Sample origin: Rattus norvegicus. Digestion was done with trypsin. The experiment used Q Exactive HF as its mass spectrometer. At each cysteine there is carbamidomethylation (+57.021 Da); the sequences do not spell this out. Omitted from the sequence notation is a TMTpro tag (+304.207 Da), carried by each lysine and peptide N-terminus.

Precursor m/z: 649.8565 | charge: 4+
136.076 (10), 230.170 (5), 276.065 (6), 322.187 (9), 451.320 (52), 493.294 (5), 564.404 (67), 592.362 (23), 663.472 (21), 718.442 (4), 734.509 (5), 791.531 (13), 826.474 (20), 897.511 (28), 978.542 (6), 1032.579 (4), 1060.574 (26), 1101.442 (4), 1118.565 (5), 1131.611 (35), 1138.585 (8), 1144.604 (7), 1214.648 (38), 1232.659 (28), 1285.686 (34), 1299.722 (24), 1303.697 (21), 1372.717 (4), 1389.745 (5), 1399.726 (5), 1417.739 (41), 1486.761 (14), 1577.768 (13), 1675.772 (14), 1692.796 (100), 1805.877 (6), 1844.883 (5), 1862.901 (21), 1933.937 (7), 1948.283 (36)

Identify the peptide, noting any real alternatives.
#1 STVPHAYATANCDLGAVLK - 99%

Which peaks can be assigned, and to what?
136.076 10 immonium Y
230.170 5 none
276.065 6 int(CD)
322.187 9 none
451.320 52 y1
493.294 5 b2
564.404 67 y2
592.362 23 b3
663.472 21 y3
718.442 4 none
734.509 5 y4
791.531 13 y5
826.474 20 b5
897.511 28 b6
978.542 6 none
1032.579 4 a7
1060.574 26 b7
1101.442 4 none
1118.565 5 none
1131.611 35 b8
1138.585 8 none
1144.604 7 none
1214.648 38 b9-18
1232.659 28 b9
1285.686 34 b10-18
1299.722 24 none
1303.697 21 b10
1372.717 4 none
1389.745 5 a11
1399.726 5 b11-18
1417.739 41 b11
1486.761 14 none
1577.768 13 b12
1675.772 14 b13-17
1692.796 100 b13
1805.877 6 b14
1844.883 5 b15-18
1862.901 21 b15
1933.937 7 b16
1948.283 36 none

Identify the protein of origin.
Ac1164 (Pdhx, Q7TQ85), residues 283 to 301; number of other genes with the same peptide: 1.

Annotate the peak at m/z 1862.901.
You are looking at b15 at m/z 1862.901, which corresponds to the first 15 residues (STVPHAYATANCDLG), charge 1+.

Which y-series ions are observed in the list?
y1, y2, y3, y4 and y5.